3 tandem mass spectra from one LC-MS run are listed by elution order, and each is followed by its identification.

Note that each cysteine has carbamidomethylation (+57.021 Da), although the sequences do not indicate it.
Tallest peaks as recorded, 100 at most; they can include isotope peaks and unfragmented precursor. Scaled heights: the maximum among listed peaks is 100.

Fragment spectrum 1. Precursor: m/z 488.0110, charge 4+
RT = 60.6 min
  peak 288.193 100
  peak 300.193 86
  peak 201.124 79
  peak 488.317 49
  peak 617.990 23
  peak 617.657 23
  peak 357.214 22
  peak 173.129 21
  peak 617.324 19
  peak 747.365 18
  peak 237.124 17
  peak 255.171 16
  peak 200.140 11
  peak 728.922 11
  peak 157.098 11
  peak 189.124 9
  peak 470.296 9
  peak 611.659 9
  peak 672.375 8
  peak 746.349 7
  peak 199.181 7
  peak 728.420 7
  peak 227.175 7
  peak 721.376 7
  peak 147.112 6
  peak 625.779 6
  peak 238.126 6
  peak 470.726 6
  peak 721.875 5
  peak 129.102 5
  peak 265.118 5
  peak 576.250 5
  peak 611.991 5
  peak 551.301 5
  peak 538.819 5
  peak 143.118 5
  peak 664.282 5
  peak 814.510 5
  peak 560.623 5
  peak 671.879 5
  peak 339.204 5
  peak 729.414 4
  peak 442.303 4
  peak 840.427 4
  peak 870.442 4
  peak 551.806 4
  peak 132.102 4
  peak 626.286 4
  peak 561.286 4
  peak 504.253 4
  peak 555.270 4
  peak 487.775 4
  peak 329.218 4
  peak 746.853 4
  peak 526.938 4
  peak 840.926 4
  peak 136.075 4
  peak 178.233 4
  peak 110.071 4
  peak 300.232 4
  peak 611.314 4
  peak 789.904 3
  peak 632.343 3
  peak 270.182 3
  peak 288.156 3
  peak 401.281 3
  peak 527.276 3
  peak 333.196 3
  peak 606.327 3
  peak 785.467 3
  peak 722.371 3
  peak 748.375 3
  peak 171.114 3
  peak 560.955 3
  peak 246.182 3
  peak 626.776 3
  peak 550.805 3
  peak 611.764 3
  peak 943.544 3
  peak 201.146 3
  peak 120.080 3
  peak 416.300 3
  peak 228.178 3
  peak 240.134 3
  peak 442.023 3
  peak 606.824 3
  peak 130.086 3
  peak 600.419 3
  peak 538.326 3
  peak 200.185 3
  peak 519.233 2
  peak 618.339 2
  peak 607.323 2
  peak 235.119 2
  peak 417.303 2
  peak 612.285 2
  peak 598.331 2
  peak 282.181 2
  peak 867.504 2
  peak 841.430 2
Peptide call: VGLTHTMEHEDVIQIVK
Chance of being right: 0.90
Close rivals: none
Bond coverage: 10 of 16; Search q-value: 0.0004; Source protein: Developmentally-regulated GTP-binding protein 2 (Drg2, Q9QXB9); Order taken from the database: T6-H9, V12-I15
Interpreted peaks: 147.112 -> y1, 246.182 -> y2, 814.510 -> y7, 943.544 -> y8, 721.376 -> y12(2+), 789.904 -> y13(2+), 526.938 -> y13(3+), 840.427 -> y14(2+), 560.623 -> y14(3+), 617.324 -> y16(3+), 157.098 -> b2, 270.182 -> b3, 625.779 -> b11(2+), 130.086 -> y1-17, 470.296 -> y4-17, 129.102 -> a2, 110.071 -> immonium H, 527.276 -> y13(3+) iso1, 560.955 -> y14(3+) iso1, 561.286 -> y14(3+) iso2, 617.657 -> y16(3+) iso1, 617.990 -> y16(3+) iso2, 626.286 -> b11(2+) iso1, 721.875 -> y12(2+) iso1, 722.371 -> y12(2+) iso2, 840.926 -> y14(2+) iso1, 841.430 -> y14(2+) iso2

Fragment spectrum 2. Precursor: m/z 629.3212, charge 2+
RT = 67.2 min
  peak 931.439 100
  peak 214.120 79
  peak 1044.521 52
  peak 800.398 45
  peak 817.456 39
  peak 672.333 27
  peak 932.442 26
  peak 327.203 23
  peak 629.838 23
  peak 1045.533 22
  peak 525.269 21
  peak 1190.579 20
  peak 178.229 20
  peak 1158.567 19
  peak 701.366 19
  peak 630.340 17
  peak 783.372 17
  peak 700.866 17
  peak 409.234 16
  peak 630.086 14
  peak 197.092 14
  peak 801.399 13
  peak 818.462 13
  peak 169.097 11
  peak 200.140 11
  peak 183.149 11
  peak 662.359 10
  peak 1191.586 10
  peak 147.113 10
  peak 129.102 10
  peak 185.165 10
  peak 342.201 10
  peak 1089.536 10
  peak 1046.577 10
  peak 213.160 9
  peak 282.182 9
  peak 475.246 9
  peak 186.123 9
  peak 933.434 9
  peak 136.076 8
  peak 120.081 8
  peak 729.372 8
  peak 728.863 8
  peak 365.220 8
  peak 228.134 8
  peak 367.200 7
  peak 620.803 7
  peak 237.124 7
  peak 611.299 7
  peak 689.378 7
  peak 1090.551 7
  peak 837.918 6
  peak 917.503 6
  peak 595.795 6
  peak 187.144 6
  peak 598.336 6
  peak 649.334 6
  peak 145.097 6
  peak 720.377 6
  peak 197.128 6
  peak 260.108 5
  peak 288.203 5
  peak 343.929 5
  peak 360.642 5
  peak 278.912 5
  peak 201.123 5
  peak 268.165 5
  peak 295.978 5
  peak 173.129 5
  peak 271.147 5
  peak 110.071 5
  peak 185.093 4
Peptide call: VNIMQFGTGYK
Chance of being right: 0.99
Close rivals: none
Bond coverage: 8 of 10; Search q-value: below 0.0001; Source protein: Protein mono-ADP-ribosyltransferase PARP4 (Parp4, E9PYK3); Order taken from the database: G7-T8, G9-Y10
Interpreted peaks: 147.113 -> y1, 367.200 -> y3, 525.269 -> y5, 672.333 -> y6, 800.398 -> y7, 931.439 -> y8, 1044.521 -> y9, 1158.567 -> y10, 214.120 -> b2, 327.203 -> b3, 129.102 -> y1-18, 783.372 -> y7-17, 197.092 -> b2-17, 186.123 -> a2, 620.803 -> parent-17(2+), 200.140 -> int. NI-28, 228.134 -> int. NI, 260.108 -> int. MQ, 120.081 -> immonium F, 136.076 -> immonium Y, 801.399 -> y7 iso1, 932.442 -> y8 iso1, 1045.533 -> y9 iso1

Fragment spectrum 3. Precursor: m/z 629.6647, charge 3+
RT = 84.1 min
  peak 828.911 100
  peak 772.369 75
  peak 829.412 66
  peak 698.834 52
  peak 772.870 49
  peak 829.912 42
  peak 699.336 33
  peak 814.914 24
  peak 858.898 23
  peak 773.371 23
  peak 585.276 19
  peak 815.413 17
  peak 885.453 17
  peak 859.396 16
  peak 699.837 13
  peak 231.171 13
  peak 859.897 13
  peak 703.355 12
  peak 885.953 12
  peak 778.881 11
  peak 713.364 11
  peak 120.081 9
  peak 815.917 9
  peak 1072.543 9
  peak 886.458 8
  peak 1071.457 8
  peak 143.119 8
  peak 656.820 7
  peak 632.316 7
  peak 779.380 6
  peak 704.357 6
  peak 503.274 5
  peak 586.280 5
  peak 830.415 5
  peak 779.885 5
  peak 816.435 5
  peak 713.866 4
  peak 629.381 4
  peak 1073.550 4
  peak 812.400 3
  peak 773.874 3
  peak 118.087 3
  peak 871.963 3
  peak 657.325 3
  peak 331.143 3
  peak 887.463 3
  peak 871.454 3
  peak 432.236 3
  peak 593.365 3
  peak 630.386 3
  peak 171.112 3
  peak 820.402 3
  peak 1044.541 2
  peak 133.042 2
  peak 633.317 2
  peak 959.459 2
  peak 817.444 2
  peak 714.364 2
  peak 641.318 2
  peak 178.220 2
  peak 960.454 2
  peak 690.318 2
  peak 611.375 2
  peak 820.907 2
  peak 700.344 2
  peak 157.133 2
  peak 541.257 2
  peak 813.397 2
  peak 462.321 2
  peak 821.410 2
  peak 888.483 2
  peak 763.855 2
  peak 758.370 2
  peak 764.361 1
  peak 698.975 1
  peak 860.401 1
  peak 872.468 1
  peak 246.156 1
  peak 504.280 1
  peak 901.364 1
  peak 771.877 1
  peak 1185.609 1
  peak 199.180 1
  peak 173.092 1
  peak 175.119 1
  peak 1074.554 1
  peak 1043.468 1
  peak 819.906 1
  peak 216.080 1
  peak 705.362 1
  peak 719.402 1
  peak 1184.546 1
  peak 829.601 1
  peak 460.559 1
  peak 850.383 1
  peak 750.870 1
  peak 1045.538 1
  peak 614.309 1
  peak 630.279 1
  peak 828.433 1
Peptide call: RNAAGDPNRESLDFLLV
Chance of being right: 0.99
Close rivals: none
Bond coverage: 7 of 16; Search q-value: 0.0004; Source protein: Islet amyloid polypeptide (Iapp, P12968); Order taken from the database: R1-D6, P7-E10, S11-L12
Interpreted peaks: 118.087 -> y1, 231.171 -> y2, 585.276 -> b6, 541.257 -> b10(2+), 641.318 -> b12(2+), 698.834 -> b13(2+), 772.369 -> b14(2+), 828.911 -> b15(2+), 885.453 -> b16(2+), 632.316 -> b12-18(2+), 690.318 -> b13-17(2+), 763.855 -> b14-17(2+), 819.906 -> b15-18(2+), 820.402 -> b15-17(2+), 120.081 -> immonium F, 586.280 -> b6 iso1, 699.336 -> b13(2+) iso1, 699.837 -> b13(2+) iso2, 700.344 -> b13(2+) iso3, 764.361 -> b14-17(2+) iso1, 772.870 -> b14(2+) iso1, 773.371 -> b14(2+) iso2, 773.874 -> b14(2+) iso3, 820.907 -> b15-17(2+) iso1, 821.410 -> b15-17(2+) iso2, 829.412 -> b15(2+) iso1, 829.912 -> b15(2+) iso2, 830.415 -> b15(2+) iso3, 885.953 -> b16(2+) iso1, 886.458 -> b16(2+) iso2

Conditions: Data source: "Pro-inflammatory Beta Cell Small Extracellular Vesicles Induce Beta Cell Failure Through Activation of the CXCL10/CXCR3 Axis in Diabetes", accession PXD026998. The biological source of the sample is Mus musculus. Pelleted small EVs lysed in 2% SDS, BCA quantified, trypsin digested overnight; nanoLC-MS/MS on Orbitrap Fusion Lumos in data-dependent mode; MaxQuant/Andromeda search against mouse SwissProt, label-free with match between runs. Sample conditions: strain: MIN6; material: small extracellular vesicles from beta cells. Cleavage enzyme: trypsin. Spectra from Orbitrap Fusion Lumos, fragmentation method HCD.